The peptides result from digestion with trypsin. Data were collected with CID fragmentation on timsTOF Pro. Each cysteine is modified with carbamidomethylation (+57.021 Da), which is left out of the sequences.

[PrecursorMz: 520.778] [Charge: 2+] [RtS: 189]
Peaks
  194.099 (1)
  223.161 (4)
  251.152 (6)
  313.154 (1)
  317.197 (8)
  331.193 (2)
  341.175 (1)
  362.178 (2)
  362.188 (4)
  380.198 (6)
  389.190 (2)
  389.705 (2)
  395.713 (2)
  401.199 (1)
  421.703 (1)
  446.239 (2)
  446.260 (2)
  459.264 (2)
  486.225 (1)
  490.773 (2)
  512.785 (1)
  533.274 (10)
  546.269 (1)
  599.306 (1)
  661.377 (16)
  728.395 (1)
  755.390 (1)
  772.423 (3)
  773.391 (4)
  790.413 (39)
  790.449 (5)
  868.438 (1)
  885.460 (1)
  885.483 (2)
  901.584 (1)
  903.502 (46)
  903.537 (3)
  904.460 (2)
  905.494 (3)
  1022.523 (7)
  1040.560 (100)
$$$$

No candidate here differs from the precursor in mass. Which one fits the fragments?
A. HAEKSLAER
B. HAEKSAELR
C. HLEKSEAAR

Candidate C: HLEKSEAAR.

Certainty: 0.99
Labelled peaks:
223.161 → a_2
251.152 → b_2
317.197 → y_3
331.193 → y_6++
362.178 → b_3-H2O
380.198 → b_3
395.713 → y_7++
446.239 → y_4
533.274 → y_5
661.377 → y_6
773.391 → y_7-NH3
790.413 → y_7
885.483 → y_8-H2O
903.502 → y_8
1040.560 → prec